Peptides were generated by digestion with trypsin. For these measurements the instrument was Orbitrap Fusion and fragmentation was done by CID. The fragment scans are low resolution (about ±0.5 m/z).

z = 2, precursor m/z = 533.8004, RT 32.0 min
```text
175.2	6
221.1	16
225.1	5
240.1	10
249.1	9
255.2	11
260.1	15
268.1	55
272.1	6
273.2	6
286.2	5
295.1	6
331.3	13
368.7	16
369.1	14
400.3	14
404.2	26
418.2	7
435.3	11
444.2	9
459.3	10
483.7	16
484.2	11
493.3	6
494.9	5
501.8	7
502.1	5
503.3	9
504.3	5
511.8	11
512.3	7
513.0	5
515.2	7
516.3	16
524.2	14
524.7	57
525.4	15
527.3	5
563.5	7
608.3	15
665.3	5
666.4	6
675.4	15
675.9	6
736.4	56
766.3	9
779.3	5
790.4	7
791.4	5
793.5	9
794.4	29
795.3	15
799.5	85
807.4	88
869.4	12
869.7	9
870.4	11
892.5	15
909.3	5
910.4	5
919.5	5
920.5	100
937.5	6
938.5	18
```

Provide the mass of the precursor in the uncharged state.
The m/z less the proton mass (1.00728), all multiplied by 2, is 1065.586 Da.

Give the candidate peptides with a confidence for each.
[Gln->pyro-Glu]-QRPTAAQALK 0.95

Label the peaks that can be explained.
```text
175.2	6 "?"
221.1	16 "?"
225.1	5 "?"
240.1	10 "a2+"
249.1	9 "?"
255.2	11 "?"
260.1	15 "?"
268.1	55 "b2+"
272.1	6 "?"
273.2	6 "?"
286.2	5 "?"
295.1	6 "?"
331.3	13 "y3+"
368.7	16 "b7++"
369.1	14 "?"
400.3	14 "y8++"
404.2	26 "b8++"
418.2	7 "?"
435.3	11 "?"
444.2	9 "?"
459.3	10 "y4+"
483.7	16 "?"
484.2	11 "?"
493.3	6 "?"
494.9	5 "?"
501.8	7 "?"
502.1	5 "?"
503.3	9 "?"
504.3	5 "?"
511.8	11 "?"
512.3	7 "?"
513.0	5 "?"
515.2	7 "?"
516.3	16 "?"
524.2	14 "?"
524.7	57 "parent-H2O++"
525.4	15 "?"
527.3	5 "?"
563.5	7 "?"
608.3	15 "b6+"
665.3	5 "?"
666.4	6 "?"
675.4	15 "?"
675.9	6 "?"
736.4	56 "b7+"
766.3	9 "?"
779.3	5 "?"
790.4	7 "b8-NH3+"
791.4	5 "?"
793.5	9 "?"
794.4	29 "?"
795.3	15 "?"
799.5	85 "y8+"
807.4	88 "b8+"
869.4	12 "?"
869.7	9 "?"
870.4	11 "?"
892.5	15 "?"
909.3	5 "?"
910.4	5 "?"
919.5	5 "?"
920.5	100 "b9+"
937.5	6 "?"
938.5	18 "y9-NH3+"
```

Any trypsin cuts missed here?
Count: 0.

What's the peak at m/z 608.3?
Ion b6+ is the peak at m/z 608.3: the first 6 residues (QRPTAA), charge 1+.

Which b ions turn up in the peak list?
b2, b6, b7, b8 and b9.

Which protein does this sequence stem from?
Protein kinase domain-containing protein (AB1Y20_001754, A0AB34KEG3), residues 374 to 383.